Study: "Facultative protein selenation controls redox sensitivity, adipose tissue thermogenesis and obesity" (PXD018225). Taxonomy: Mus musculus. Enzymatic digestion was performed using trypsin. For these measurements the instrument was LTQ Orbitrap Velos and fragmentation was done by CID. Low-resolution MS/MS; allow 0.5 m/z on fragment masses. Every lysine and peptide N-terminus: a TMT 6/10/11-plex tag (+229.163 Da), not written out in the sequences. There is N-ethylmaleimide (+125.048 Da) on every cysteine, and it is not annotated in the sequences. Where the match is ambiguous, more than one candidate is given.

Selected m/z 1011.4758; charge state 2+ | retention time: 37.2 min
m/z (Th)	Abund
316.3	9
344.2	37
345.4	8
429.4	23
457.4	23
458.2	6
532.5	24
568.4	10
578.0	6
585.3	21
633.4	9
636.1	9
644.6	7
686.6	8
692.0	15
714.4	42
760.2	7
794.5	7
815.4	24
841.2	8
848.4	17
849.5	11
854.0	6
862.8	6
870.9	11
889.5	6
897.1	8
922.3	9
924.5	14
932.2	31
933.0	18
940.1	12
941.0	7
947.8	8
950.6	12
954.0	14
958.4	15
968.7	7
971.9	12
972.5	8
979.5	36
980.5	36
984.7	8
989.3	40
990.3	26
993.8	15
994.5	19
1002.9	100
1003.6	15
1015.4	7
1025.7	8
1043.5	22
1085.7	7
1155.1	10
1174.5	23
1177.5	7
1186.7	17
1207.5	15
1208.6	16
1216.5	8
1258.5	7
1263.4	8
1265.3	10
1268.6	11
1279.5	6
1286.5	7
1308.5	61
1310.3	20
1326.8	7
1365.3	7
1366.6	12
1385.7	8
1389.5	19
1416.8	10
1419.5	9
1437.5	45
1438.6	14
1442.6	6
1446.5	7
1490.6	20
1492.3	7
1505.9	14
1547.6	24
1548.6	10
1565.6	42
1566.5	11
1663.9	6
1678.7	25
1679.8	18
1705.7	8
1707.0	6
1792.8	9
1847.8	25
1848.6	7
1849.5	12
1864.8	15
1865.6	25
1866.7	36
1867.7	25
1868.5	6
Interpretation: NIQETCMSQTGWNR
Est. probability: 99%
Elemental formula: C81[13C]4H133N24[15N]O28S2 | Mass error: +3.6 ppm | Cleavages seen: 10 of 13 | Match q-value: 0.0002 | Protein: Glucose-6-phosphate 1-dehydrogenase X (G6pdx, Q00612) | Organism: Mus musculus | Measured neutral mass: 2020.937 Da | Order not shown by the fragments: S8-Q9, G11-N13
Annotated peaks: p-18^2 = 1002.9, y10 = 1308.5, y11 = 1437.5, y12 = 1565.6, b4 = 714.4, b1 = 344.2, y8 = 979.5, y13 = 1678.7, b13 = 1847.8, b5 = 815.4, b11 or y12-18 = 1547.6, b7 = 1174.5, a2 = 429.4, b6 = 1043.5, b3 = 585.3, b10 = 1490.6, b9 = 1389.5, y13+i = 1679.8, y7 = 848.4, y9 = 1207.5, y11+i = 1438.6, y7+i = 849.5, y12+i = 1566.5, b3-17 = 568.4, y11-18 = 1419.5, y5 = 633.4, a1 = 316.3, a12 = 1705.7, a6 = 1015.4